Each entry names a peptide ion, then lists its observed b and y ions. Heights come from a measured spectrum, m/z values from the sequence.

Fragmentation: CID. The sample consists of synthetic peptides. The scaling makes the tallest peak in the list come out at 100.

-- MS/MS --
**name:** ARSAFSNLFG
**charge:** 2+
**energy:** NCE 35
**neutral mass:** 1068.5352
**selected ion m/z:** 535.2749
mass  I  label
223.108  18  y2
315.178  1  b3
336.192  1  y3
386.215  2  b4
424.225  21  b8(2+)
450.235  3  y4
497.759  100  b9(2+)
620.315  3  b6
684.335  1  y6
734.358  4  b7
847.442  54  b8

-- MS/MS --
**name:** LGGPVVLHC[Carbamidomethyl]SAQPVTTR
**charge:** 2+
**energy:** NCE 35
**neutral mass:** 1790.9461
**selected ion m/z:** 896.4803
mass  I  label
325.187  1  b4
377.214  4  y3
424.255  6  b5
476.283  2  y4
510.251  1  y9(2+)
523.324  13  b6
546.287  1  b11(2+)
573.336  43  y5
578.780  5  y10(2+)
610.316  3  b12(2+)
635.322  3  y11(2+)
636.408  6  b7
684.856  8  y12(2+)
701.394  11  y6
772.431  12  y7
773.467  26  b8
782.917  14  y14(2+)
809.424  1  b16(2+)
811.428  29  y15(2+)
839.938  10  y16(2+)
859.463  29  y8
933.497  10  b9
1019.494  64  y9
1020.530  26  b10
1091.567  9  b11
1156.553  100  y10
1219.625  37  b12
1269.637  66  y11
1368.705  15  y12
1415.746  8  b14
1467.774  1  y13
1516.794  1  b15
1617.842  2  b16

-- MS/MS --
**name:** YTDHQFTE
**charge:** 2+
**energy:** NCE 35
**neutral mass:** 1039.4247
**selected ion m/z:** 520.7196
mass  I  label
148.060  9  y1
249.108  61  y2
259.106  7  b4(2+)
265.118  10  b2
380.145  2  b3
388.664  1  y6(2+)
396.177  9  y3
439.188  26  y7(2+)
447.193  49  b7(2+)
645.263  17  b5
661.294  3  y5
776.321  25  y6
792.331  95  b6
877.369  8  y7
893.379  100  b7

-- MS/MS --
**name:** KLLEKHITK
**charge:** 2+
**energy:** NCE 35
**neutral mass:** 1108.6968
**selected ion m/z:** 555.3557
mass  I  label
242.186  4  b2
242.660  1  b4(2+)
248.160  20  y2
355.270  5  b3
361.245  12  y3
431.779  16  b7(2+)
434.766  6  y7(2+)
482.303  64  b8(2+)
484.313  18  b4
491.308  100  y8(2+)
498.303  54  y4
612.408  47  b5
626.398  26  y5
749.467  7  b6
755.441  25  y6
862.551  47  b7
868.525  57  y7
963.599  30  b8
981.609  37  y8

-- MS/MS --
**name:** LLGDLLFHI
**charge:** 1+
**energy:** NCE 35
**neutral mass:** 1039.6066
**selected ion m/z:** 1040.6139
mass  I  label
399.224  4  b4
416.229  12  y3
512.308  5  b5
529.313  7  y4
625.392  3  b6
642.397  13  y5
757.424  2  y6
772.460  12  b7
814.446  14  y7
909.519  100  b8
927.530  26  y8

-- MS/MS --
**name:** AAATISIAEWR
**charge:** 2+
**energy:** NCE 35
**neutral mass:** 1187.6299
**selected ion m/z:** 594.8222
mass  I  label
175.119  4  y1
214.119  5  b3
315.166  12  b4
361.198  32  y2
428.250  33  b5
488.267  6  y8(2+)
490.241  44  y3
515.282  15  b6
523.785  12  y9(2+)
559.304  4  y10(2+)
561.278  63  y4
628.366  10  b7
674.362  29  y5
699.404  15  b8
761.394  100  y6
828.446  12  b9
874.478  27  y7
975.526  13  y8
1014.525  6  b10
1046.563  8  y9

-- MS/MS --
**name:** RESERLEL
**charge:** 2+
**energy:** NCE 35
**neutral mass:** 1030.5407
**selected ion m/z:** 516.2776
mass  I  label
286.151  17  b2
330.190  83  y5(2+)
386.209  25  b6(2+)
450.730  100  b7(2+)
502.226  50  b4
530.330  33  y4
746.404  33  y6
875.447  33  y7

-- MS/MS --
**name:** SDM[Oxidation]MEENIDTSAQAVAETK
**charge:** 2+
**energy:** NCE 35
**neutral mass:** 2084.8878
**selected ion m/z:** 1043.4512
mass  I  label
377.203  5  y3
448.240  32  y4
481.142  2  b4
547.309  17  y5
560.778  1  y11(2+)
610.185  6  b5
618.346  17  y6
674.341  2  y13(2+)
739.227  8  b6
746.404  14  y7
817.441  22  y8
853.270  9  b7
868.904  5  y16(2+)
904.473  19  y9
942.422  7  y17(2+)
966.354  52  b8
999.935  15  y18(2+)
1005.521  33  y10
1081.381  10  b9
1120.548  100  y11
1182.429  8  b10
1233.632  15  y12
1269.461  7  b11
1340.498  9  b12
1347.675  23  y13
1468.557  9  b13
1476.718  8  y14
1539.594  10  b14
1605.760  6  y15
1638.662  27  b15
1709.699  9  b16
1838.742  6  b17
1939.790  2  b18